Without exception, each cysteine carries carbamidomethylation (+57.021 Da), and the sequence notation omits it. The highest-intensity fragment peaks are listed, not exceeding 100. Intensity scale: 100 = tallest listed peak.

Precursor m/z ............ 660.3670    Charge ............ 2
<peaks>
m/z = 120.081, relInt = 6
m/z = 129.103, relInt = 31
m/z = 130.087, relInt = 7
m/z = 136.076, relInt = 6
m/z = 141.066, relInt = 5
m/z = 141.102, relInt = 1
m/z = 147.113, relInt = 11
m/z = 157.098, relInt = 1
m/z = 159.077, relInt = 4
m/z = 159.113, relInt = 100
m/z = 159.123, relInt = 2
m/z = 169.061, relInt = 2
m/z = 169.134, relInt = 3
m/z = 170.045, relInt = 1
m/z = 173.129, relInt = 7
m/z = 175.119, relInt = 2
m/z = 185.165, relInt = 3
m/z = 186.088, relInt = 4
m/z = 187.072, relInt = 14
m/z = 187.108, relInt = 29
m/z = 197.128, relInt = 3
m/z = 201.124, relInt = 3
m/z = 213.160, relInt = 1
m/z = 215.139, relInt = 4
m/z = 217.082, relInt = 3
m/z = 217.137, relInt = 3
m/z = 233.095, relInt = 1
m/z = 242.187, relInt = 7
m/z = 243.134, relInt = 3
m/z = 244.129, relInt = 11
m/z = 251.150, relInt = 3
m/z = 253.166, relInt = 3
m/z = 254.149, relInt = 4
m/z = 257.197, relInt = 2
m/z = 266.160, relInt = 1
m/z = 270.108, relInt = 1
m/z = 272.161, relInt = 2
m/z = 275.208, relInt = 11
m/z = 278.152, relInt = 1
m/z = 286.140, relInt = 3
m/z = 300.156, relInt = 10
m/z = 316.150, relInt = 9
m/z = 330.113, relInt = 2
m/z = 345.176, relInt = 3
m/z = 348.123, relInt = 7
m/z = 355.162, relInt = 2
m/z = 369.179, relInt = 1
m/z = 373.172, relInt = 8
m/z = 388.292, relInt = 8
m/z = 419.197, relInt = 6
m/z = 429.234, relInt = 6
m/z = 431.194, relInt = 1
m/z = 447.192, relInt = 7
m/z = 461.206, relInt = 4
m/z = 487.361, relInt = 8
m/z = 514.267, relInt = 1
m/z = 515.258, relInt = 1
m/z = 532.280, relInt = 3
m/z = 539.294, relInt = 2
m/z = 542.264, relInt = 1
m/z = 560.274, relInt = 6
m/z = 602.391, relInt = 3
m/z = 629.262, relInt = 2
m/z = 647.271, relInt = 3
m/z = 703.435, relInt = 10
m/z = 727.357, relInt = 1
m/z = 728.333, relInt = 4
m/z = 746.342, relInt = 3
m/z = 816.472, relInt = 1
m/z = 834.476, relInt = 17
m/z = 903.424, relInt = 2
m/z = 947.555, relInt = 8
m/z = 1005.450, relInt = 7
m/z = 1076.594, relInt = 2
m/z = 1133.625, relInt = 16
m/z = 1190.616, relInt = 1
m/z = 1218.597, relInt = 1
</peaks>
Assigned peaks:
y1 +K: 147.113
y2 +K: 275.208
y3 +L: 388.292
y4 +V: 487.361
y5 +D: 602.391
y6 +T: 703.435
y7 +M: 834.476
y8 +I: 947.555
y9 +E: 1076.594
y10 +G: 1133.625
b2 +SV: 187.108
b3 +G: 244.129
b4 +E: 373.172
y1-H2O: 129.103
y1-NH3: 130.087
y2-H2O: 257.197
y7-H2O: 816.472
b4-H2O: 355.162
a2: 159.113
a4: 345.176
int VG: 157.098
int GE-CO: 159.077
int GE-H2O: 169.061
int VL-CO: 185.165
int GE: 187.072
int VL: 213.160
int EI-CO: 215.139
int TD: 217.082
int MT: 233.095
int LK: 242.187
int EI: 243.134
int VGE: 286.140
int GEI: 300.156
int TDV: 316.150
int MTD-H2O: 330.113
int MTD: 348.123
int TDVL: 429.234
int GEIM: 431.194
int MTDV: 447.192
int IMTD: 461.206
Match: SVGEIMTDVLKK
Posterior probability: 0.99
PTMs: none
Molecular formula: C57H102N14O19S
Calculated monoisotopic mass: 1318.7166 Da
Backbone bonds with an ion: 10 of 11
Measured neutral mass: 1318.719 Da

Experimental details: The sample material stems from Treponema denticola ATCC 35405. Sample conditions: strain: ATCC 35405. Digestion protease: trypsin. Instrument: Q Exactive; fragmentation: HCD.